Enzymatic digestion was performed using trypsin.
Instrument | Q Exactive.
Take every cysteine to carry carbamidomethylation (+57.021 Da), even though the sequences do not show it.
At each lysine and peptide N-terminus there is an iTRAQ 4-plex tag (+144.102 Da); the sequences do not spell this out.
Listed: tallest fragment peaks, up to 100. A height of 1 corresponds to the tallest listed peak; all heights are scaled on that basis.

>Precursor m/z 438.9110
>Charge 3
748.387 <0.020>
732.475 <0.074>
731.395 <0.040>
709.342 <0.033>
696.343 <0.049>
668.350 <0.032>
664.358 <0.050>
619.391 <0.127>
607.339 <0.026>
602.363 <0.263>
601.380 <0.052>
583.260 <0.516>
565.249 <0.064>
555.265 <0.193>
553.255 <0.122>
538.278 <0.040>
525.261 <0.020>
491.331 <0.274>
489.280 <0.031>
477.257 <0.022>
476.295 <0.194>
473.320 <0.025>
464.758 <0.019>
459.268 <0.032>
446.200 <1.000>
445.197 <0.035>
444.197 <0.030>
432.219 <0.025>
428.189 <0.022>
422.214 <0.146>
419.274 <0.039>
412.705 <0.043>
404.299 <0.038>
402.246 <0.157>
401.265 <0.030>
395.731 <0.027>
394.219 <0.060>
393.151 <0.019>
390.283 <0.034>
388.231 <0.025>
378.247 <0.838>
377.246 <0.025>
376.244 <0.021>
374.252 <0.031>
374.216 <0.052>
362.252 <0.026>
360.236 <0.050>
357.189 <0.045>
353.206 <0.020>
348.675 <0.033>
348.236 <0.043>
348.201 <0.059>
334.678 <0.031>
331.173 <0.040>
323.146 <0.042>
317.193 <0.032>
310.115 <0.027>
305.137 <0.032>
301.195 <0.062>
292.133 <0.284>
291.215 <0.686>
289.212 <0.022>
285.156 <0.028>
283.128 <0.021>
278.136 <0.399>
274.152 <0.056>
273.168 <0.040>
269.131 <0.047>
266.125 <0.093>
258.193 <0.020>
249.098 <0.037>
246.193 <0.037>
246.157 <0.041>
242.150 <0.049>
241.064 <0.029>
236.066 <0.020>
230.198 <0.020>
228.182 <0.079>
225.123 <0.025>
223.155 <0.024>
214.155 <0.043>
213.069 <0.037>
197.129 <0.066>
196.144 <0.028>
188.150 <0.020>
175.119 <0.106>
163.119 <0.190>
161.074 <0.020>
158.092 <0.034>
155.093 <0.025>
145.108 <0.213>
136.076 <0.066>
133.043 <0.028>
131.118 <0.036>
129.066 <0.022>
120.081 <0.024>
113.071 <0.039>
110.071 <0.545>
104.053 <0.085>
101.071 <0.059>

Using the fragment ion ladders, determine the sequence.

Precursor m/z 438.9110, charge 3+, neutral mass 1313.711 Da.

The y series goes from the C-terminus, and its starting value is water plus a proton (19.018):
y1 291.215: +272.197 = K(+144.10)
y2 378.247: +87.032 = S
y3 491.331: +113.084 = L/I
y4 619.391: +128.060 = Q
y5 732.475: +113.084 = L/I
Delta mass, final y ion to intact peptide (MH+): 582.24 = an unresolved gap

Start at 1.007 (a proton) and follow the b series from the N-terminus:
b1 274.152: +273.145 = E with the terminal +144.10
b2 331.173: +57.021 = G
b3 446.200: +115.027 = D
b4 583.260: +137.060 = H
b5 696.343: +113.083 = L/I

EGDHLQISK matches; calculated mass 1313.718 Da. Note that the steps do not separate L from I.

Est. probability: 99%
Fragment assignments:
mz,ion
291.215,y1 +K
378.247,y2 +S
491.331,y3 +I
619.391,y4 +Q
732.475,y5 +L
274.152,b1 +E
331.173,b2 +G
446.200,b3 +D
583.260,b4 +H
292.133,b4++
696.343,b5 +L
348.675,b5++
412.705,b6++ +Q
360.236,y2-H2O
473.320,y3-H2O
601.380,y4-H2O
602.363,y4-NH3
301.195,y4-H2O++
428.189,b3-H2O
565.249,b4-H2O
283.128,b4-H2O++
246.157,a1
555.265,a4
668.350,a5
214.155,int LQ-CO
242.150,int LQ
310.115,int GDH
101.071,imm. Q
110.071,imm. H
145.108,intact tag